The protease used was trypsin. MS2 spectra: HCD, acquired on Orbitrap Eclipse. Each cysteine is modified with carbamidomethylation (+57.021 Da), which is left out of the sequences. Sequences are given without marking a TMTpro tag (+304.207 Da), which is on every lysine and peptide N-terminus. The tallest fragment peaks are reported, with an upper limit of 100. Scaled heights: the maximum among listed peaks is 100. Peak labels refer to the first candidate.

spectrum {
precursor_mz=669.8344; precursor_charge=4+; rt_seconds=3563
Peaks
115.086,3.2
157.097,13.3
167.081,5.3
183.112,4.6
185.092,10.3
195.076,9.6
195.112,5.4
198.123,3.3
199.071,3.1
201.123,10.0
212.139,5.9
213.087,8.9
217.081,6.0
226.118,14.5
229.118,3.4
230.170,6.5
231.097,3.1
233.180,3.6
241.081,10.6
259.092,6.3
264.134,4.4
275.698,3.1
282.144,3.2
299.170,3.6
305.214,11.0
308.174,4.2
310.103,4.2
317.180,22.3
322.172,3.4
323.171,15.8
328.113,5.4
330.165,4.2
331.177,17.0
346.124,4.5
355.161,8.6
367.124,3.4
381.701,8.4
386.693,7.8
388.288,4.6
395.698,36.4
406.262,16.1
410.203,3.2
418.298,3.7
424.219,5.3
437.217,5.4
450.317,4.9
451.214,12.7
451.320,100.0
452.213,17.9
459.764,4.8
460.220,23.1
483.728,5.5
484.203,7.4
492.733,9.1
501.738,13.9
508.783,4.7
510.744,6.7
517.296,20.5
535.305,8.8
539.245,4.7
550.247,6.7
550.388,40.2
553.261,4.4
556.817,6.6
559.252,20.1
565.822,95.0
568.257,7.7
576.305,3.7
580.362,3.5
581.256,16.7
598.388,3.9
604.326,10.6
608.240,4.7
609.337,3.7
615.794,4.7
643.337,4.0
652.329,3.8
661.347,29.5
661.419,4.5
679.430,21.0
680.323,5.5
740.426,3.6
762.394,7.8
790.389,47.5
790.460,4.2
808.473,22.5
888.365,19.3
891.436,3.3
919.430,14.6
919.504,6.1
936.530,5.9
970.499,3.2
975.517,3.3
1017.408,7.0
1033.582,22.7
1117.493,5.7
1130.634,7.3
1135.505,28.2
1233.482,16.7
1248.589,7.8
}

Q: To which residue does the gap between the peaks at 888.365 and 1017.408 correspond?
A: Observed 129.043, residue mass 129.043, matched to glutamate (E).

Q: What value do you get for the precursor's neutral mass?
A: It comes to 2675.308 Da, via (m/z − 1.00728) × 4.

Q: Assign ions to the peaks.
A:
- internal-SP-CO, 157.097
- internal-SP-H2O, 167.081
- internal-IS-H2O, 183.112
- internal-SP, 185.092
- internal-PP, 195.112
- internal-PQ-CO, 198.123
- internal-TD-H2O, 199.071
- internal-IS, 201.123
- internal-ET-H2O, 213.087
- internal-TD, 217.081
- internal-PQ, 226.118
- internal-DL, 229.118
- internal-ET, 231.097
- internal-EE-H2O, 241.081
- internal-EE, 259.092
- internal-SPP-H2O, 264.134
- y2^2+, 275.698
- internal-SPP, 282.144
- cleaved tag, 305.214
- internal-PPQ, 323.171
- internal-ETD-H2O, 328.113
- internal-TDL, 330.165
- internal-ETD, 346.124
- internal-PQE, 355.161
- b1, 406.262
- internal-SPPQ, 410.203
- y1, 451.320
- internal-PPQE, 452.213
- y5-H2O^2+, 459.764
- internal-PQEE, 484.203
- y6-NH3^2+, 508.783
- y6^2+, 517.296
- b2, 535.305
- y2, 550.388
- y7-H2O^2+, 556.817
- y7^2+, 565.822
- internal-PPQEE, 581.256
- b3-H3PO4, 604.326
- y8^2+, 609.337
- b4-H3PO4, 661.347
- y3-H2O, 661.419
- y3, 679.430
- internal-PPQEEV, 680.323
- b5-H3PO4, 790.389
- y4-H2O, 790.460
- y4, 808.473
- b5, 888.365
- b6-H3PO4, 919.430
- y5-NH3, 919.504
- y5, 936.530
- b6, 1017.408
- y6, 1033.582
- y7, 1130.634
- b8-H3PO4, 1135.505
- b8, 1233.482
- b9-H3PO4, 1248.589

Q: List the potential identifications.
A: TES[Phospho]GEETDLISPPQEEVK
Estimated confidence: 99%
Other possibilities: none

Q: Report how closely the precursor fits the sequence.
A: The mass error is +0.3 ppm, as the calculated m/z is 669.8342.

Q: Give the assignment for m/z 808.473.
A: m/z 808.473 is y4: the last 4 residues (EEVK), charge 1+.